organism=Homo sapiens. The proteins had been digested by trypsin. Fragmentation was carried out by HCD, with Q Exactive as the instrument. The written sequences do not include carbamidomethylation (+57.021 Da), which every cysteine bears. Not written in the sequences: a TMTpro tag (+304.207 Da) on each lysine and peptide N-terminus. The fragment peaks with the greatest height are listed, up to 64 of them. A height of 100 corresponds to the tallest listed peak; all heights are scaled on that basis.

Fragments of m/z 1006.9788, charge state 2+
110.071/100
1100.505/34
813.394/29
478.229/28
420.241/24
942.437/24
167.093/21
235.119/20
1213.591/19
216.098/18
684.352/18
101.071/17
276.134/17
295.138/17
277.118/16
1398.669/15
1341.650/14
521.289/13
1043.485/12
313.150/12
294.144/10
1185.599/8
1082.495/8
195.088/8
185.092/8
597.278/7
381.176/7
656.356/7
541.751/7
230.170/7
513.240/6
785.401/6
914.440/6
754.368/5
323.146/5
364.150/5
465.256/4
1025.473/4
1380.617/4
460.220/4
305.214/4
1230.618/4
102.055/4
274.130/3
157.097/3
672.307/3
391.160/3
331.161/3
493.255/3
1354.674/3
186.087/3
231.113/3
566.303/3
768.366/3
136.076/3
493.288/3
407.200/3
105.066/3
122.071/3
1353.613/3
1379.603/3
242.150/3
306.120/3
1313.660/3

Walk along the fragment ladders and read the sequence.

Taking the precursor at m/z 1006.9788 with its charge of 2+, we get a neutral mass of 2011.943 Da.

Here is the y series, read from the C-terminus and starting from water plus a proton (19.018):
y2 294.144: +275.126 = a gap that may be F + Q (this step gives no order)
y3 381.176: +87.032 = S
y4 478.229: +97.053 = P
y6 672.307: +194.078 = a gap that may be G + H (this step gives no order)
Delta mass, final y ion to intact peptide (MH+): 1340.64 = residues left unassigned

From a start of one proton (1.007), the b ions read from the N-terminal end:
b1 420.241: +419.234 = D with the terminal +304.21
b2 521.289: +101.048 = T
b3 684.352: +163.063 = Y
b4 813.394: +129.042 = E
b5 942.437: +129.043 = E
b6 1043.485: +101.048 = T
b7 1100.505: +57.020 = G
b8 1213.591: +113.086 = L/I
b9 1341.650: +128.059 = Q
b10 1398.669: +57.019 = G

Between the cleavages of b 1398.669 and y 478.229, by the precursor mass: 137.06 = H

Partial sequence: DTYEETGLQGHPS(275.126 Da). Read L as L or I.

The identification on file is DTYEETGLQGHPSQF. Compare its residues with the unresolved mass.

- QF: calculated 275.127, observed 275.126
The whole peptide comes to 2011.945 Da, against 2011.943 measured.

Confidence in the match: 99%
What each peak is: 294.144 -> y2+; 381.176 -> y3+; 478.229 -> y4+; 672.307 -> y6+; 420.241 -> b1+; 521.289 -> b2+; 684.352 -> b3+; 813.394 -> b4+; 942.437 -> b5+; 1043.485 -> b6+; 1100.505 -> b7+; 1213.591 -> b8+; 1341.650 -> b9+; 1398.669 -> b10+; 768.366 -> b11++; 276.134 -> y2-H2O+; 277.118 -> y2-NH3+; 364.150 -> y3-NH3+; 460.220 -> y4-H2O+; 597.278 -> y5-H2O+; 1025.473 -> b6-H2O+; 1082.495 -> b7-H2O+; 656.356 -> a3+; 785.401 -> a4+; 914.440 -> a5+; 1185.599 -> a8+; 1313.660 -> a9+; 157.097 -> int PS-CO; 167.093 -> int GH-CO; 185.092 -> int PS; 186.087 -> int QG; 195.088 -> int GH; 216.098 -> int SQ; 235.119 -> int HP; 242.150 -> int LQ; 295.138 -> int PSQ-H2O; 313.150 -> int PSQ; 323.146 -> int QGH; 101.071 -> imm Q; 102.055 -> imm E; 110.071 -> imm H; 136.076 -> imm Y; 305.214 -> tag ion